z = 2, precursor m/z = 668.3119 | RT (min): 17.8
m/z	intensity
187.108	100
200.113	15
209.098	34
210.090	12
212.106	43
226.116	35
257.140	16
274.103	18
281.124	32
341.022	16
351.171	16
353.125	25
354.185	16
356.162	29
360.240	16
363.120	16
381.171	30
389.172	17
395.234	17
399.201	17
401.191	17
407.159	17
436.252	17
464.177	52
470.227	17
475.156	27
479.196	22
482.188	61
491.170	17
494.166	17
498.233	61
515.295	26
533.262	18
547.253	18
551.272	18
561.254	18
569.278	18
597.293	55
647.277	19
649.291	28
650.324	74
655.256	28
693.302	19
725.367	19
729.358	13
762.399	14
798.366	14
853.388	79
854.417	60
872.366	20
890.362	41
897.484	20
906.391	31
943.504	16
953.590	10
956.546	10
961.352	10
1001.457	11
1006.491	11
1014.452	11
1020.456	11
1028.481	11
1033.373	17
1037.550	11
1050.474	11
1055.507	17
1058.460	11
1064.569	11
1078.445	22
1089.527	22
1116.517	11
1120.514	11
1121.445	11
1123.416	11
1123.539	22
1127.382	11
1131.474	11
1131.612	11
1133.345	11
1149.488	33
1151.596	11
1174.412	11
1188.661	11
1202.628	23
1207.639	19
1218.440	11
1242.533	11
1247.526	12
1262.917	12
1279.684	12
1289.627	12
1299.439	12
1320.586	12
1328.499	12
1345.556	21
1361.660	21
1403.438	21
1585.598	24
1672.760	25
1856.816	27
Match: [Gln->pyro-Glu]-QPDGTPGGSGAAVAPA
Assignment confidence: high, 90%
Mods: cyclisation to pyroglutamate on the N-terminus | Molecular formula: C56H86N16O22 | Calculated monoisotopic mass: 1334.6103 Da | Mass error: -0.8 ppm | Matched intensity: 25% | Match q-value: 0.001 | Protein match: Polypeptide N-acetylgalactosaminyltransferase 10 (GALNT10, Q86SR1) | Location: 35-50
Fragment annotation: 187.108 (y2) | 482.188 (b5) | 854.417 (y11) | 464.177 (b5-H2O) | 212.106 (internal PGG) | 890.362 (b11-H2O) | 209.098 (b2) | 1149.488 (b14) | 356.162 (internal PGGSG) | 1078.445 (b13) | 693.302 (b8) | 274.103 (internal DGT) | 363.120 (b4-H2O) | 1131.474 (b14-H2O) | 1050.474 (a13)

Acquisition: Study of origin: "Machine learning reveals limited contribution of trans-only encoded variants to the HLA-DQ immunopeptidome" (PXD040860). The origin of the sample is Homo sapiens. Recorded for this sample: run type: fraction series; strain: IHW09043; material: HLA-homozygous B lymphoblastoid cells; medium: RPMI with 15% fetal bovine serum and sodium pyruvate; extract: HLA-DQ-bound peptides (SPVL3 antibody affinity eluate); fraction: RP-HPLC fraction 17. The samples were not digested with a protease. The measurements were made on TripleTOF 5600.